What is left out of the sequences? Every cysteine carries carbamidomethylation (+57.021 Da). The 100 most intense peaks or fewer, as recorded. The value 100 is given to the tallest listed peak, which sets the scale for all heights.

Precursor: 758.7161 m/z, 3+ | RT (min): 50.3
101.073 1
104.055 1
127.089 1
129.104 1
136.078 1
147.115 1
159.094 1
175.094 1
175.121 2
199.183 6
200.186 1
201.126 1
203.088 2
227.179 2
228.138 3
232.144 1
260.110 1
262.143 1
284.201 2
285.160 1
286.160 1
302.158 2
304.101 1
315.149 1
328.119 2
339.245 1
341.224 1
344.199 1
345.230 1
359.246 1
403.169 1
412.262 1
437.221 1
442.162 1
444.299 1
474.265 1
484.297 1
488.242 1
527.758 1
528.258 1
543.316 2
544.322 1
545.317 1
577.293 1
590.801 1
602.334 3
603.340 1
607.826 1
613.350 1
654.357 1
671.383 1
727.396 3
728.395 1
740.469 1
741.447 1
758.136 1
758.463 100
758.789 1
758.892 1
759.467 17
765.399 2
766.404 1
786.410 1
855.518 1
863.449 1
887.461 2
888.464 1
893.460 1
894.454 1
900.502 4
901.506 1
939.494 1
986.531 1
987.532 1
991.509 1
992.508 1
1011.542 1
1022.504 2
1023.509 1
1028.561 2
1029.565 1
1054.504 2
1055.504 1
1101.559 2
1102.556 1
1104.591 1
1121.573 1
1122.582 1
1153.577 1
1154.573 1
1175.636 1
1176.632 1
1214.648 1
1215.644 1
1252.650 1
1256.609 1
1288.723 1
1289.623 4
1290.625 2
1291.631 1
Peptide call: SRGNVVNPDDVVEQYGADALR (90%)
Mods: none
Molecular formula: C95H152N30O35
Precursor mass error: +10.0 ppm
Share of listed intensity explained: 14%
Bond coverage: 11 of 20
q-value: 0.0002
Precursor neutral mass: 2273.126 Da
Matched peaks: 175.12 (y1), 359.25 (y3), 545.32 (y5), 602.33 (y6), 765.40 (y7), 893.46 (y8), 1022.50 (y9), 1121.57 (y10), 613.35 (b6), 727.40 (b7), 1054.50 (b10), 527.76 (b10(2+)), 1153.58 (b11), 577.29 (b11(2+)), 1252.65 (b12), 328.12 (int PDD), 442.16 (int NPDD), 101.07 (imm(Q)), 136.08 (imm(Y)), 528.26 (b10(2+) M+1), 603.34 (y6 M+1), 728.40 (b7 M+1), 766.40 (y7 M+1), 1023.51 (y9 M+1), 1055.50 (b10 M+1), 1122.58 (y10 M+1), 1154.57 (b11 M+1)
Another precursor seems to contribute: IIGMDVTDQPALDK (2+), giving 147.12 (y1), 227.18 (b2), 262.14 (y2), 284.20 (b3), 671.38 (y6), 786.41 (y7), 887.46 (y8), 986.53 (y9), 1101.56 (y10), 1289.62 (y12)

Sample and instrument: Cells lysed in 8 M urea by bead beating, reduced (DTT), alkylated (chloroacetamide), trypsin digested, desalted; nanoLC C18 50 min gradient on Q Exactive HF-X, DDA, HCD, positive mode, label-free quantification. Experimental condition: material: bacterial cells; medium: meat simulation medium; time: exponential growth phase. Proteins were cut into peptides with trypsin. Instrument used: Q Exactive HF-X. Fragmentation used: HCD.